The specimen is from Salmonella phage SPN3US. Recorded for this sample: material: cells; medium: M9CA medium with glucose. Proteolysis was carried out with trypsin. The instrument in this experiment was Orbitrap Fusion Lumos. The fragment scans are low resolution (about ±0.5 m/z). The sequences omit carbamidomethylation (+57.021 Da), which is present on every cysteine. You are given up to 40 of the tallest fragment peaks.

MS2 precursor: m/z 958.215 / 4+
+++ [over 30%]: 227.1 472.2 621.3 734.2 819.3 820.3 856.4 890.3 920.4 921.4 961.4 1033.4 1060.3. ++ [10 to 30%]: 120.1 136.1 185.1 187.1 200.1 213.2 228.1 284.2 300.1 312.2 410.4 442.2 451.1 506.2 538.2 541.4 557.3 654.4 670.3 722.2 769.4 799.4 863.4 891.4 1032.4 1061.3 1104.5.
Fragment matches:
  506.2 y4
  621.3 y5 +D
  734.2 y6 +L
  863.4 y7 +E
  920.4 y8 +G
  1033.4 y9 +L
  1104.5 y10 +A
  799.4 b15^2
  856.4 b16^2 +L
  1032.4 a10
  1060.3 b10 or y20^2
  921.4 y8+i
Best hit: DKDSIDADSLPEPDVLAAEAM(+15.99)GELVQALGELDALM(+15.99)R
Estimated confidence: 90%
Modified residues: oxidation on M21 and oxidation on M35
Elemental formula: C161H265N41O62S2
Calculated monoisotopic mass: 3828.8285 Da
Intensity explained: 39%
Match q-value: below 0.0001
Measured neutral mass: 3828.831 Da
Order taken from the database: D1-V15, A17-Q26, A33-R36